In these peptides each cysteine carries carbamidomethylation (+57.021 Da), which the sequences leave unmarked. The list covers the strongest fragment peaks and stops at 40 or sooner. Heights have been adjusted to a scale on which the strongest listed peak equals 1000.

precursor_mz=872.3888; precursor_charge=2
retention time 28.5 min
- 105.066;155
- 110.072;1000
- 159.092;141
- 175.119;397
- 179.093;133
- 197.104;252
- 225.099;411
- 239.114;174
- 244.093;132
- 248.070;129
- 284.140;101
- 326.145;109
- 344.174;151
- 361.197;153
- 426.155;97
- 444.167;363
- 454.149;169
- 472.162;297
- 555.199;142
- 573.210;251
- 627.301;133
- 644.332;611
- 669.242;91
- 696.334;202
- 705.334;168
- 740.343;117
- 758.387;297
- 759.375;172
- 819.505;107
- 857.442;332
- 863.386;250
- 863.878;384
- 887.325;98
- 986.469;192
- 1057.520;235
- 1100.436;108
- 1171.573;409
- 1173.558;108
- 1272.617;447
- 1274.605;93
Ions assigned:
m/z 175.119: y1
m/z 361.197: y2
m/z 644.332: y4
m/z 758.387: y5
m/z 857.442: y6
m/z 986.469: y7
m/z 1057.520: y8
m/z 1171.573: y9
m/z 1272.617: y10
m/z 705.334: y11²⁺
m/z 248.070: b2
m/z 472.162: b4
m/z 573.210: b5
m/z 887.325: b8
m/z 444.167: b8²⁺
m/z 1100.436: b10
m/z 344.174: y2-NH3
m/z 627.301: y4-NH3
m/z 696.334: y11-H2O²⁺
m/z 740.343: y12-NH3²⁺
m/z 454.149: b4-H2O
m/z 555.199: b5-H2O
m/z 669.242: b6-H2O
m/z 863.386: precursor-H2O²⁺
m/z 863.878: precursor-NH3²⁺
m/z 197.104: int(SH-CO)
m/z 225.099: int(SH)
m/z 239.114: int(HT)
m/z 284.140: int(PW)
m/z 326.145: int(SHT)
m/z 110.072: imm H
m/z 159.092: imm W
Match: SCSHTNAEVNPWWR 0.99
Theoretical neutral mass: 1742.7583 Da
Error: +2.7 ppm
Cleavages seen: 11 of 13
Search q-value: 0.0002
Species: Salmo salar
Measured neutral mass: 1742.763 Da
Residues the ladder does not order: S1-C2, P11-W12

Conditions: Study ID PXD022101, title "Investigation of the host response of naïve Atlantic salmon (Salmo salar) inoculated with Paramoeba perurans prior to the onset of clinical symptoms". The specimen is from Salmo salar. Sample conditions: material: blood serum. Enzymatic digestion was performed using trypsin. Instrument = Q Exactive; fragmentation = HCD.